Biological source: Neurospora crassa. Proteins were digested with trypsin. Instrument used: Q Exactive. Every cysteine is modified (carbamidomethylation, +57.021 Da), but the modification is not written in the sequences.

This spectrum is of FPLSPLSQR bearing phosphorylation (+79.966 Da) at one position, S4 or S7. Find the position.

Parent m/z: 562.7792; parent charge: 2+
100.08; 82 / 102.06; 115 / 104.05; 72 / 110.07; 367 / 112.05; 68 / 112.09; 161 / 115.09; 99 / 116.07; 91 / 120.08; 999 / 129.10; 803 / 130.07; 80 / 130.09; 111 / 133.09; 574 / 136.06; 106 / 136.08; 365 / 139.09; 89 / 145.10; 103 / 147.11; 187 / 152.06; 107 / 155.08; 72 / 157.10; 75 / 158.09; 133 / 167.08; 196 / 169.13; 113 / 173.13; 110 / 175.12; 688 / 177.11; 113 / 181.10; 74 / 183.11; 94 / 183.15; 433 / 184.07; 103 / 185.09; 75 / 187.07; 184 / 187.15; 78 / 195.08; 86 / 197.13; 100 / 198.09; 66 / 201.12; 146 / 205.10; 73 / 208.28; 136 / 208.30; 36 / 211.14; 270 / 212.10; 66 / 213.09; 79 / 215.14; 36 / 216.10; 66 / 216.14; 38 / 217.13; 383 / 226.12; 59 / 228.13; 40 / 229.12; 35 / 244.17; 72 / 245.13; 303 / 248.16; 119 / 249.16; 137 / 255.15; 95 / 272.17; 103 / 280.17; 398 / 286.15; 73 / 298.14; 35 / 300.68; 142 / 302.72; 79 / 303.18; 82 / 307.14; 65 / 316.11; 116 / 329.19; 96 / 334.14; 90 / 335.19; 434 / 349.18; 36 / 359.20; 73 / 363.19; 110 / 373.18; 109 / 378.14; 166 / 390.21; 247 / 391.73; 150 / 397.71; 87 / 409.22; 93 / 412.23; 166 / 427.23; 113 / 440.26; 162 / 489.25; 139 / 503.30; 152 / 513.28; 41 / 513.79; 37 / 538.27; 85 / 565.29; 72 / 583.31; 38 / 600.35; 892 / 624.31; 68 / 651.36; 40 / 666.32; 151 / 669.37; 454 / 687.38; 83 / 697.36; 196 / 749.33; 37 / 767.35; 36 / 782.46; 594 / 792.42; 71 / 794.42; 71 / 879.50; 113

It is S4, and not S7, that fits y3 at 390.21, y4 at 503.30 and y5 at 600.35. The residue carrying it is S4: FPLS(+79.97)PLSQR.

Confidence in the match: 99%
Peak assignments:
- y1, 175.12
- y2, 303.18
- y3, 390.21
- y4, 503.30
- y5, 600.35
- y5++, 300.68
- y6, 767.35
- y8++, 489.25
- b2, 245.13
- y1-NH3, 158.09
- y2-NH3, 286.15
- y3-NH3, 373.18
- y5-NH3, 583.31
- y6-H3PO4, 669.37
- y6-H2O, 749.33
- y6-H3PO4++, 335.19
- y7-H3PO4, 782.46
- y7-H3PO4++, 391.73
- y8-H3PO4, 879.50
- y8-H3PO4++, 440.26
- b4-H3PO4, 427.23
- a2, 217.13
- prec-H3PO4++, 513.79
- int(LS-CO), 173.13
- int(LS-H2O), 183.11
- int(PL-CO), 183.15
- int(SQ-H2O), 198.09
- int(LS), 201.12
- int(PL), 211.14
- int(SQ), 216.10
- int(PLS(+79.97)), 378.14
- R-NH3 immonium, 112.09
- F immonium, 120.08